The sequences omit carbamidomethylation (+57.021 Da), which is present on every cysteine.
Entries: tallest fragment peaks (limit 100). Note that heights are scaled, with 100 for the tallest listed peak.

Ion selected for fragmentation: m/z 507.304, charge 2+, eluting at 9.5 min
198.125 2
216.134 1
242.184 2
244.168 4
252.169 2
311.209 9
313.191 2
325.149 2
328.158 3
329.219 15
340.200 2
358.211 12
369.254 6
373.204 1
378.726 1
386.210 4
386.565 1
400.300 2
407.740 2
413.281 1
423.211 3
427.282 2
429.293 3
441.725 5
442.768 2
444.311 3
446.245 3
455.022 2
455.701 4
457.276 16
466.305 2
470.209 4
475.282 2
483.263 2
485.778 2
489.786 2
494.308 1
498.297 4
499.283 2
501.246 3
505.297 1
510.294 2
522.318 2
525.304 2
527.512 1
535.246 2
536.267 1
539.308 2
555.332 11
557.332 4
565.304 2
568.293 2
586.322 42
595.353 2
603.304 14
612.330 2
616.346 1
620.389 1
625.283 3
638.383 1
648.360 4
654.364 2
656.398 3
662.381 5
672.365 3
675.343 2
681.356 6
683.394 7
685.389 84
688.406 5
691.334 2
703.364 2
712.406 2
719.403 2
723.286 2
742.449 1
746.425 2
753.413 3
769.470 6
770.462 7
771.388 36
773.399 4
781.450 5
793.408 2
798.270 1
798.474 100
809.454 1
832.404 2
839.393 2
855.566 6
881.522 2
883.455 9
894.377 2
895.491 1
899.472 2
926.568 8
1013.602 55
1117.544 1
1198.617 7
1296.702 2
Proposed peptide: SKLVEVNPK, probability 99%
Bond coverage: 7 of 8; Protein: Proteoglycan 4 (PRG4, Q92954); Species: Homo sapiens; Observed mass: 1012.593 Da; Specificity: one end was not made by the enzyme
Peak identities:
244.168: y2 +PK
358.211: y3 +N
457.276: y4 +V
586.322: y5 +E
685.389: y6 +V
798.474: y7 +L
926.568: y8 +K
216.134: b2 +SK
329.219: b3 +L
557.332: b5 +VE
656.398: b6 +V
340.200: y3-18
781.450: y7-17
198.125: b2-18
311.209: b3-18
638.383: b6-18
753.413: b7-17
498.297: p-18^2+
1013.602: p

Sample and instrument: Sample origin: Homo sapiens. Protein cleavage by trypsin. MS instrument: maXis.